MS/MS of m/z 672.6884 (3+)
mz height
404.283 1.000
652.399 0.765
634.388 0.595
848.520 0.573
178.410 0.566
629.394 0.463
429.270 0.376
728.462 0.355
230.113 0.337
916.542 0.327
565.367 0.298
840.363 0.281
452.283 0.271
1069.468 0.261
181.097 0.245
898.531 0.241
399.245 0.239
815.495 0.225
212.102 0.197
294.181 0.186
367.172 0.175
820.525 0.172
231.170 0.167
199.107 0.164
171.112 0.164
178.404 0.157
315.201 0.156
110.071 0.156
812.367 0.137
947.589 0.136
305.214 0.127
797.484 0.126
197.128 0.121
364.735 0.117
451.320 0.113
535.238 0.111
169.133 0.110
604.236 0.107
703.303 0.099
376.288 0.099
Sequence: [TMTpro]-FLSPVVPNYDNVHPN
Chance of being right: 99%
Mods: a TMTpro tag on the N-terminus
Calculated monoisotopic mass: 2015.0437 Da
Bonds covered: 7 of 14
Protein: Eukaryotic translation initiation factor 3 subunit L (EIF3L, Q9Y262)
Position in protein: 420-434
Taxon: Homo sapiens
Precursor neutral mass: 2015.043 Da
Specificity: one end was not made by the enzyme
Fragment assignments:
y2	230.113
y3	367.172
y9	1069.468
y9^2+	535.238
b1	452.283
b2	565.367
b3	652.399
b5	848.520
b6	947.589
y2-H2O	212.102
y7-H2O	840.363
b3-H2O	634.388
a5	820.525
int PNYDN	604.236
int PNYDNV	703.303
immonium H	110.071
whole tag	305.214

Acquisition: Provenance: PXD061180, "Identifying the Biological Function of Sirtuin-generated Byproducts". Sample organism: Homo sapiens. Sample conditions: strain: HCT116; material: cell lysate; extract: soluble fraction after 48-58 °C heat gradient; multiplexed treatments: water control, O-acetyl-ADP-ribose, ADP-ribose, nicotinamide, NAD, AMP (1 mM each). Digestion: trypsin. The instrument in this experiment was Orbitrap Fusion Lumos; ions were fragmented by HCD.